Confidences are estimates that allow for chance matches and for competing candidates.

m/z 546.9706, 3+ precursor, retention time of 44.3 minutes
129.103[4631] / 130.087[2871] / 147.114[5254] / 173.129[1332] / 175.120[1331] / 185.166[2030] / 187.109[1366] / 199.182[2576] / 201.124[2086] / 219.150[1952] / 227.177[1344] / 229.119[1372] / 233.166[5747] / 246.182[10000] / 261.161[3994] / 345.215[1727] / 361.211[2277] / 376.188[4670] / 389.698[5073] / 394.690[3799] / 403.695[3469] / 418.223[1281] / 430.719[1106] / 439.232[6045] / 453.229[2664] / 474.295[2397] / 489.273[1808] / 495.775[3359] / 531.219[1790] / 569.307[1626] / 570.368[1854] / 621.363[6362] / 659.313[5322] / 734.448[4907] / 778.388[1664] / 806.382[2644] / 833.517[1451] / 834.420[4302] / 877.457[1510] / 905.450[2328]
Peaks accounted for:
147.114 → y1
246.182 → y2
361.211 → y3
474.295 → y4
621.363 → y5
734.448 → y6
833.517 → y7
531.219 → b4
659.313 → b5
806.382 → b6
403.695 → b6++
905.450 → b7
453.229 → b7++
129.103 → y1-H2O
130.087 → y1-NH3
394.690 → b6-H2O++
778.388 → a6
877.457 → a7
201.124 → int(LD-CO)
229.119 → int(LD)
233.166 → int(IF-CO)
261.161 → int(IF)
376.188 → int(FLD)
489.273 → int(IFLD)
Peptide call: (+57.02)-SDRDKFVIFLDVK (prob. 45%); else SD(+57.02)RDKFVIFLDVK (prob. 15%); else SDRD(+57.02)KFVIFLDVK (prob. 15%)
The fragments leave the site open.

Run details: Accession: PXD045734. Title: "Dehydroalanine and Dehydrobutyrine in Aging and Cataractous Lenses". The sample analysed here came from Homo sapiens. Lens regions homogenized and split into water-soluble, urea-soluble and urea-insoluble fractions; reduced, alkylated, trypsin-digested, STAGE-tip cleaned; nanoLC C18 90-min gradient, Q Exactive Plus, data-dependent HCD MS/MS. Conditions of this sample: material: lens fiber cells; extract: urea-insoluble fraction; lens region: inner nucleus. Proteins were subjected to digestion with trypsin. Precursors were fragmented using HCD.